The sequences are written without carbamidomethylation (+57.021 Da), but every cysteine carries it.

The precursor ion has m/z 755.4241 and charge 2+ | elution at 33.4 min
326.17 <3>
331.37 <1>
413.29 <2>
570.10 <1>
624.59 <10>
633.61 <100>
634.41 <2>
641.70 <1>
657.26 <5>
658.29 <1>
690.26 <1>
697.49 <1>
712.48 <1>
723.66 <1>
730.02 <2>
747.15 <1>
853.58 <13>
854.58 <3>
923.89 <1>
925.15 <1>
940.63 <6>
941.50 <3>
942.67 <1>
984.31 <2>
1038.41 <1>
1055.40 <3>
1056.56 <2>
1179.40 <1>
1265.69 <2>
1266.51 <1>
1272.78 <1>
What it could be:
  MLPLDSPPVTQLAK 0.90
Formula: C68H116N16O20S
Precursor error: +4.2 ppm
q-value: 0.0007
Observed mass: 1508.834 Da
Ions assigned: y12-H2O++ at 624.59, y12++ at 633.61, b6 at 657.26, b6 iso1 at 658.29, y8 at 853.58, y8 iso1 at 854.58, y9 at 940.63, y9 iso1 at 941.50, y10 at 1055.40, y10 iso1 at 1056.56, y12 at 1265.69, y12 iso1 at 1266.51

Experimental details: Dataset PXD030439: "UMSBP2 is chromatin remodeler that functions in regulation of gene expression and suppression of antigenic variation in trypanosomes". The sample was taken from Trypanosoma brucei. The study examines whether the Trypanosoma brucei zinc-finger protein UMSBP2 acts as a chromatin remodeler. Proteins binding UMSBP2 were captured from cell lysate on an affinity column carrying UMSBP2, eluted with high salt, separated by SDS-PAGE, and gel bands were identified by LC-MS/MS. Sample details: material: cell lysate; treatment: affinity pull-down with TbUMSBP2 bait; extract: high-salt eluate, SDS-PAGE gel band, tryptic digest. Peptides were produced with trypsin as the protease. Fragment spectra were generated by CID and measured on LTQ Orbitrap. The fragment scans are low resolution (about ±0.5 m/z).